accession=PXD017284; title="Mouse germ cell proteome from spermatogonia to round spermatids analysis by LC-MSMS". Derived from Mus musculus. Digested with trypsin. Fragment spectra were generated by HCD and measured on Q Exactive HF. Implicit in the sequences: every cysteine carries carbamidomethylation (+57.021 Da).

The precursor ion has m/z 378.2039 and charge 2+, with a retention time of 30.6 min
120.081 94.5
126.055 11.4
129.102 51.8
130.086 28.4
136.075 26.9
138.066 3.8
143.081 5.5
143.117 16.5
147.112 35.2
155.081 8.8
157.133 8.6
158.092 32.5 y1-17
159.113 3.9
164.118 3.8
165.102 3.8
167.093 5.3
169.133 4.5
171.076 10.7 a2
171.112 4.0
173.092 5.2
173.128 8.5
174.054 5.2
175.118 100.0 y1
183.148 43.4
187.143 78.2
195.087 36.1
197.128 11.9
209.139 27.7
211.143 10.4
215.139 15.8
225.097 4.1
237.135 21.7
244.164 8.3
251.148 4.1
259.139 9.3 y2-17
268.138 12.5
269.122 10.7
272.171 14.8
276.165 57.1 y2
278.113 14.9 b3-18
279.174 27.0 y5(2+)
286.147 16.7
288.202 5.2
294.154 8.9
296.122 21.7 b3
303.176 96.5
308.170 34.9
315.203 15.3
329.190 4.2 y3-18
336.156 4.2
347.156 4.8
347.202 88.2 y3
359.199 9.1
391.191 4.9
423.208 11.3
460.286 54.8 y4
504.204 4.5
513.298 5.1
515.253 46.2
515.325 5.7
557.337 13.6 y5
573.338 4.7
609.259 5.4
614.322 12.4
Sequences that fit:
  [Gln->pyro-Glu]-QSPLATR, probability 0.99
Matched intensity: 32% | Cleavages seen: 5 of 6 | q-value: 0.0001 | Measured neutral mass: 754.393 Da